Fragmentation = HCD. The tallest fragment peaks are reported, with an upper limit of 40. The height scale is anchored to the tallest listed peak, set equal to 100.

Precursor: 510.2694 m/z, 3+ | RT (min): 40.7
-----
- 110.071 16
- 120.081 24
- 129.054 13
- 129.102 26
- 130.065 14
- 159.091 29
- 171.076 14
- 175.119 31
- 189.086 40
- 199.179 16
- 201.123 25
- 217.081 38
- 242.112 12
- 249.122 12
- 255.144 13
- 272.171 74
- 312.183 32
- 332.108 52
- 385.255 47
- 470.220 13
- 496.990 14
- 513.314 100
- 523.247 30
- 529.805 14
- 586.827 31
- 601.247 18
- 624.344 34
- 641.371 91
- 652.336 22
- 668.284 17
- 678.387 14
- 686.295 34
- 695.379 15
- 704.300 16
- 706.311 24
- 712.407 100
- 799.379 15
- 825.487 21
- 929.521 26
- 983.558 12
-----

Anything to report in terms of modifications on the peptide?
No modifications to list.

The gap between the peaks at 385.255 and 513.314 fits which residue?
That is a gap of 128.059, so it matches glutamine (Q) (residue mass 128.059).

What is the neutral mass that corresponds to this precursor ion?
Neutral mass = 3 × (m/z − 1.00728) = 1527.786 Da.

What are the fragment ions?
y1 = 175.119, a2 = 189.086, b2 = 217.081, y2-NH3 = 255.144, y2 = 272.171, b3 = 332.108, y3 = 385.255, y4 = 513.314, y5-NH3 = 624.344, y5 = 641.371, b7-H2O = 686.295, y6-NH3 = 695.379, y6 = 712.407, b8-H2O = 799.379, y7 = 825.487, y9 = 983.558

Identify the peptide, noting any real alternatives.
SEDITGTLAQQLPR (99%)

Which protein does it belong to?
Ankyrin repeat domain-containing protein 16 (ANKRD16, Q6P6B7), residues 334 to 347.